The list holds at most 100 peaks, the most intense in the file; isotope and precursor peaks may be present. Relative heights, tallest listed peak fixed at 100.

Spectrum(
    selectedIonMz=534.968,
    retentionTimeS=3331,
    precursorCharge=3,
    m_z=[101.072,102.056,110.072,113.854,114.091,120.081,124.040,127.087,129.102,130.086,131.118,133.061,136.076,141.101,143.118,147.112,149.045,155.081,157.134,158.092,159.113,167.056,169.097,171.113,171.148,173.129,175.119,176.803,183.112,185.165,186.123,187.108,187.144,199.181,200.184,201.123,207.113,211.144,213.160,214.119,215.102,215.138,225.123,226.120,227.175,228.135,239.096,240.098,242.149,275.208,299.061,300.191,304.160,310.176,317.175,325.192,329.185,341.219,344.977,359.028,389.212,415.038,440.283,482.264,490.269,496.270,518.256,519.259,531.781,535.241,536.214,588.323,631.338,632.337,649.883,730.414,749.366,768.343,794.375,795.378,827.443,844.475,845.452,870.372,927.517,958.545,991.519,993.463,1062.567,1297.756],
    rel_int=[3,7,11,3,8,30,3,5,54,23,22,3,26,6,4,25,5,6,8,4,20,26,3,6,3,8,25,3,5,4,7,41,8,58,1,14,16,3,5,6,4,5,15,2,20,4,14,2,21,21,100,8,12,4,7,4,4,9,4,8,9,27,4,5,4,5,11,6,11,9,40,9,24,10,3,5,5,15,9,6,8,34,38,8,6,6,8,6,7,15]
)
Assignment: IQSVLAM(ox)GGNLIDKK (0.99)
Matched intensity: 27%; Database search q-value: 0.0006; From protein: Spectrin alpha chain (alpha-Spec, P13395); Residues: 1554-1568; Order taken from the database: I1-Q2, G8-D13
Assigned peaks: 101.072 (Q immonium), 129.102 (y1-H2O), 130.086 (y1-NH3), 147.112 (y1), 187.108 (y3-NH3²⁺), 225.123 (b2-NH3), 242.149 (b2), 275.208 (y2), 300.191 (y5-NH3²⁺), 329.185 (b3), 341.219 (internal-NLI), 496.270 (y9²⁺), 531.781 (y10²⁺), 588.323 (y11²⁺), 844.475 (y8), 927.517 (y9-CH4SO), 991.519 (y9), 1062.567 (y10)

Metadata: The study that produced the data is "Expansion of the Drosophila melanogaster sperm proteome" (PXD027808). The sample originates from Drosophila melanogaster. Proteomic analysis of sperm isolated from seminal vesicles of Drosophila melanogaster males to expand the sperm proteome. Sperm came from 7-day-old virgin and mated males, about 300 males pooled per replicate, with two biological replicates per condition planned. For digestion, trypsin was used. Which instrument? Q Exactive.